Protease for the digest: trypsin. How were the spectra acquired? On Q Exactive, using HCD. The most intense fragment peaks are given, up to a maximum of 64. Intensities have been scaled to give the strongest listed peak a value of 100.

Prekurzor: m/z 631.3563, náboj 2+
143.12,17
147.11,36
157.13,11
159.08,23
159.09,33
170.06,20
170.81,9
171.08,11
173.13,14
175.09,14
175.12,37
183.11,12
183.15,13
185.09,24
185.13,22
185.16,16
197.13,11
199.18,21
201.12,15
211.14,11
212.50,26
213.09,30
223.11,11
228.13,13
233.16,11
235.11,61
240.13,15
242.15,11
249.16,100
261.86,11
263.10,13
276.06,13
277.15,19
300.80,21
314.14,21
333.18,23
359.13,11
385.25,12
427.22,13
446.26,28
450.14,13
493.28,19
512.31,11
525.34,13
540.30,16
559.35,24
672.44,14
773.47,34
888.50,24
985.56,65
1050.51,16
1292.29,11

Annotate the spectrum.
147.11  y1
249.16  a2
277.15  b2
314.14  internal-PDT
333.18  y2
427.22  internal-LPDT
446.26  y3
493.28  y8^2+
540.30  internal-PDTLL
559.35  y4
672.44  y5
773.47  y6
888.50  y7
985.56  y8

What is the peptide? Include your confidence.
YLPDTLLLE[+57.0215]K
ID confidence: 90%

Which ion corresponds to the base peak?
Identity of m/z 249.16: a2 - the first 2 residues (YL), charge 1+, minus CO.